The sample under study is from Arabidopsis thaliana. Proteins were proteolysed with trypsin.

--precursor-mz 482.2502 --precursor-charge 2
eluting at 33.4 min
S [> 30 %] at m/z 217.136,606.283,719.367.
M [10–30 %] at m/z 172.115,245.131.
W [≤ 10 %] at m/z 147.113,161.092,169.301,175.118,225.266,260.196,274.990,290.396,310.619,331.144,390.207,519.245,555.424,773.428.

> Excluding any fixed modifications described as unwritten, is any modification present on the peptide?
No, none.

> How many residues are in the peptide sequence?
Residues: 8.

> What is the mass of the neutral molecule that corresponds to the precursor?
Multiplying (m/z − 1.00728) by 2 gives a neutral mass of 962.486 Da.

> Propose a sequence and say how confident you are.
MIISETNR 0.99

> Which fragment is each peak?
175.118 (y1 +R), 390.207 (y3 +TN), 519.245 (y4 +E), 606.283 (y5 +S), 719.367 (y6 +I), 245.131 (b2 +MI), 217.136 (a2)

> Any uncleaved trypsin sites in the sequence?
No.

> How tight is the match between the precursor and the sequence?
Taking 482.2500 as the calculated m/z, the error equals +0.3 ppm.

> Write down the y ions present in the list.
y1, y3, y4, y5 and y6.